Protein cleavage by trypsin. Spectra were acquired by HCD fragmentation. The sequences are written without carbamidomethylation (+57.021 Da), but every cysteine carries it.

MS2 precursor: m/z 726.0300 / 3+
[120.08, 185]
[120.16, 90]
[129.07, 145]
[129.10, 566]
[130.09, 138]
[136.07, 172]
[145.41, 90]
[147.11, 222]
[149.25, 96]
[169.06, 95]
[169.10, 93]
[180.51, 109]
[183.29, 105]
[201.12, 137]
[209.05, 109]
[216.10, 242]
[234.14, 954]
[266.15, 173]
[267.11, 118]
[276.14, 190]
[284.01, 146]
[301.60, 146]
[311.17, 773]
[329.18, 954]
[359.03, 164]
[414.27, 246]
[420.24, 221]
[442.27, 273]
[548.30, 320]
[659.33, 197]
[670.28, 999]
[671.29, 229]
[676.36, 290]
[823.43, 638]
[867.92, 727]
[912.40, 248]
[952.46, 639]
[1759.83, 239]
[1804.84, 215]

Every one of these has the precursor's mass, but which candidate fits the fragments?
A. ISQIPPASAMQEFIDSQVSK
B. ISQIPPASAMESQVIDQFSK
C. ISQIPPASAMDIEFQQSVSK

C. Matches (b and y ions) = 7 for A, 6 for B and 10 for C.

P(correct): 90%
Fragment assignments:
329.18	b3
234.14	y2
311.17	b3-H2O
867.92	y16 2+
823.43	y7
129.10	y1-H2O
548.30	y5
676.36	y6
442.27	b4
414.27	a4
216.10	int SQ
147.11	y1
420.24	y4
659.33	y6-NH3
276.14	int FQ
120.08	immonium F
266.15	int PPA
130.09	y1-NH3
201.12	b2
169.10	int PA